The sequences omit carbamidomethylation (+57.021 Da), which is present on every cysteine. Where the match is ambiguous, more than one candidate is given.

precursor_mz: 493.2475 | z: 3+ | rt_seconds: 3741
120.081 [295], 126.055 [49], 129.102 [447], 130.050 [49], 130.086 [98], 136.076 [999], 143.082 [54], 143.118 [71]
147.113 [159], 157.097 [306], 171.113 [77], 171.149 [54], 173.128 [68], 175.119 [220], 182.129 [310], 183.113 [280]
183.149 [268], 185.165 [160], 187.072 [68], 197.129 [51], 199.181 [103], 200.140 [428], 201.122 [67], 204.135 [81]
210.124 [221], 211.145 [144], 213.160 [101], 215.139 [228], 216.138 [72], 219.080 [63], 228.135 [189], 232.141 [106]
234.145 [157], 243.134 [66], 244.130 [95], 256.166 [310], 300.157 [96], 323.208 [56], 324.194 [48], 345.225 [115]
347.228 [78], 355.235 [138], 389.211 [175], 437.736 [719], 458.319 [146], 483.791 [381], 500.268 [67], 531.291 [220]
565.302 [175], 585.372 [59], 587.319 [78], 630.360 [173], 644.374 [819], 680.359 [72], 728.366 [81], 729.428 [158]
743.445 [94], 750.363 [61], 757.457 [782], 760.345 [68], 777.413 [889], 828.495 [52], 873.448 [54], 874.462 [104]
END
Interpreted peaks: 147.113: y1; 234.145: y2; 347.228: y3; 565.302: y5; 728.366: y6; 750.363: b6; 129.102: y1-H2O; 130.086: y1-NH3; 136.076: immonium Y
Best candidate: KSELEYYSMLSK
Estimated confidence: 99%
Mods: none
Molecular formula: C66H104N14O22S
Monoisotopic mass: 1476.7170 Da
Precursor error: +2.5 ppm
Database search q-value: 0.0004
From protein: 60S ribosomal protein L30 (RPL30, A0ABP0D1W2)
Residues: 56-67
Order not fixed by the main ion series: K1-Y6, S8-M9

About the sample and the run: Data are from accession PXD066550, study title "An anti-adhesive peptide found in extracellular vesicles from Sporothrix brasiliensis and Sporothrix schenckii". The sample originates from Sporothrix sp. Extracellular vesicles were isolated from two sporotrichosis agents, Sporothrix brasiliensis and Sporothrix schenckii, grown on solid medium, and their protein cargo was characterised by label-free proteomics to find shared and species-specific components. Three biological replicates per species were run, mostly in technical duplicate. The enzyme used for digestion was trypsin. Fragmentation: HCD; instrument: Orbitrap Exploris 480.